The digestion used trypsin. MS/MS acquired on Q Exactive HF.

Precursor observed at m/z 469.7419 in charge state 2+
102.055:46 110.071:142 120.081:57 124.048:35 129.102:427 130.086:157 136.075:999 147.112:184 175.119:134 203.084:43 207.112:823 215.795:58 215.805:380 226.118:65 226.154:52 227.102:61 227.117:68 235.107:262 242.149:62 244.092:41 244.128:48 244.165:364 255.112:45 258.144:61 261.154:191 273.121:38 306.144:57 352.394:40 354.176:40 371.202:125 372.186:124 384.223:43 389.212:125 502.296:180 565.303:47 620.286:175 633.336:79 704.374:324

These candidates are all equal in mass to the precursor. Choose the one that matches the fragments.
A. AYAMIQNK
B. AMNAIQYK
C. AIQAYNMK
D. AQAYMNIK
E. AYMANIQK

AYAMIQNK, labeled A.

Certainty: 0.99
Peaks accounted for:
  129.102 y1-H2O+
  130.086 y1-NH3+
  136.075 Y immonium
  147.112 y1+
  203.084 int(AM)
  207.112 a2+
  235.107 b2+
  242.149 int(IQ)
  244.128 y2-NH3+
  261.154 y2+
  306.144 b3+
  371.202 y3-H2O+
  372.186 y3-NH3+
  389.212 y3+
  502.296 y4+
  633.336 y5+
  704.374 y6+